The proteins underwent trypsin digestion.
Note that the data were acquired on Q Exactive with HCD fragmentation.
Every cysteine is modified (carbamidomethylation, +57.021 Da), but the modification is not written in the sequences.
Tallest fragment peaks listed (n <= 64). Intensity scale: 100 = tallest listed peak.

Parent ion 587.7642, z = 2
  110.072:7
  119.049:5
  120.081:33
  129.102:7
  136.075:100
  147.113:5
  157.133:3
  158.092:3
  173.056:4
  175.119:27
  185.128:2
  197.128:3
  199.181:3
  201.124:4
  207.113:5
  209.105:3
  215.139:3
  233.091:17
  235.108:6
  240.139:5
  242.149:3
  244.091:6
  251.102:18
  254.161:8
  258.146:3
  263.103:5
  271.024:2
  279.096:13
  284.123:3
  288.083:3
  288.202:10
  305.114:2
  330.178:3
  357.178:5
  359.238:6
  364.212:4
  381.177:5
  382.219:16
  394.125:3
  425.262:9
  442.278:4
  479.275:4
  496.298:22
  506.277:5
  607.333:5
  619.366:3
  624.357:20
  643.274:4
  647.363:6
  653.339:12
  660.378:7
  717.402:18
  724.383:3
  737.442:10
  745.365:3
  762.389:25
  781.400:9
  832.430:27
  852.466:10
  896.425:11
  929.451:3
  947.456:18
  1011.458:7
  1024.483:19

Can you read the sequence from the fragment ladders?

Precursor m/z 587.7642, charge 2+, neutral mass 1173.514 Da.

y series | from C-terminus | start H2O + H+ (19.018):
y1 175.119: +156.101 = R
y2 288.202: +113.083 = L/I
y3 359.238: +71.036 = A
y4 506.277: +147.039 = M(+15.99)
y5 653.339: +147.062 = F
y6 724.383: +71.044 = A
y7 781.400: +57.017 = G
y8 896.425: +115.025 = D
y9 1011.458: +115.033 = D
From the final y ion to the whole peptide (MH+): 163.06 = Y

b ladder, starting at 1.007 for a proton, read from the N-terminus:
b2 279.096: +278.089 = perhaps D + Y, or M + M(+15.99) (order unknown)
b3 394.125: +115.029 = D

The assignment is YDDGAFM(ox)AIR, and calculation gives its mass as 1173.512 Da. The steps do not tell L from I, so the letters chosen there are not shown by the ladders.

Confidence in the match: firm
What each peak is: 120.081 is F immonium, 136.075 is Y immonium, 157.133 is int AI-CO, 158.092 is y1-NH3, 173.056 is int DG, 175.119 is y1, 185.128 is int AI, 244.091 is int DGA, 251.102 is a2, 279.096 is b2, 288.083 is int DDG, 288.202 is y2, 359.238 is y3, 394.125 is b3, 442.278 is y4-CH4SO, 506.277 is y4, 653.339 is y5, 660.378 is y6-CH4SO, 717.402 is y7-CH4SO, 724.383 is y6, 781.400 is y7, 832.430 is y8-CH4SO, 896.425 is y8, 947.456 is y9-CH4SO, 1011.458 is y9